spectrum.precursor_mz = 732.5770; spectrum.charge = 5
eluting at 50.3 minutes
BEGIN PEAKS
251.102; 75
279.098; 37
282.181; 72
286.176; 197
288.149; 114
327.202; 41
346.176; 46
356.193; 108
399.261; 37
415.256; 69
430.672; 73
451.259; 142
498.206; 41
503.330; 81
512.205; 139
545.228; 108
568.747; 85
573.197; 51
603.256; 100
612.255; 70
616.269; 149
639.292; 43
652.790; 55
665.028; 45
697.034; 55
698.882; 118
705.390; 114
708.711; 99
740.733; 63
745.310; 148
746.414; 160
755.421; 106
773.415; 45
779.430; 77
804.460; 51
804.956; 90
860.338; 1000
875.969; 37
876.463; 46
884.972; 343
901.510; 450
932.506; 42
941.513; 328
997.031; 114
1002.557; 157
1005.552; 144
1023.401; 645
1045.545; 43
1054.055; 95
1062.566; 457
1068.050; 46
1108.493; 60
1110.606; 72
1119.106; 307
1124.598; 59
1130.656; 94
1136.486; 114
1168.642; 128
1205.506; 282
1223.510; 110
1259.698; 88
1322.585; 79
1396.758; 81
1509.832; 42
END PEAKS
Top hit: RMPC[Carbamidomethyl]AEDYLSVVLNQLC[Carbamidomethyl]VLHEKTPVSDRVTK with an M+1 precursor - strong
Elemental formula: C157H261N45O49S3
Explained intensity: 91%
Backbone bonds with an ion: 24 of 30
From protein: Albumin (ALB, P02768)
Residues: 469-499
Taxon: Homo sapiens
Measured neutral mass: 3657.849 Da (M+1 peak)
What each peak is:
mz,ion
251.10,int(DY-CO)
279.10,int(DY)
286.18,int(SVV)
288.15,b2+
327.20,int(VLN)
356.19,int(LNQ)
399.26,int(LSVV)
430.67,b7++
451.26,y8++
503.33,y4+
512.21,b8++
545.23,b4+
568.75,b9++
573.20,int(PC[Carbamidomethyl]AED)
603.26,b10-H2O++
616.27,b5+
652.79,b11-H2O++
698.88,y12++
705.39,y6+
708.71,y18+++
745.31,b6+
746.41,y19+++
755.42,y13++
779.43,y20+++
804.46,y7+
804.96,y14++
860.34,b7+
875.97,y15-H2O++
876.46,y15-NH3++
884.97,y15++
901.51,y8+
932.51,y16-H2O++
941.51,y16++
997.03,y17-NH3++
1002.56,y9+
1005.55,y17++
1023.40,b8+
1054.06,y18-NH3++
1062.57,y18++
1108.49,a9+
1119.11,y19++
1130.66,y10+
1136.49,b9+
1168.64,y20++
1205.51,b10-H2O+
1223.51,b10+
1259.70,y11+
1322.59,b11+
1396.76,y12+
1509.83,y13+

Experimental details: Material from Homo sapiens was analysed. The sample: strain: primary adipose-derived stem cells; medium: StemPro E8 serum- and albumin-free medium; time: 24 h preconditioning; method: nanoUPLC C18 reversed phase, Q Exactive Plus, positive mode, label-free. Protein cleavage by trypsin. Fragmentation was done with HCD.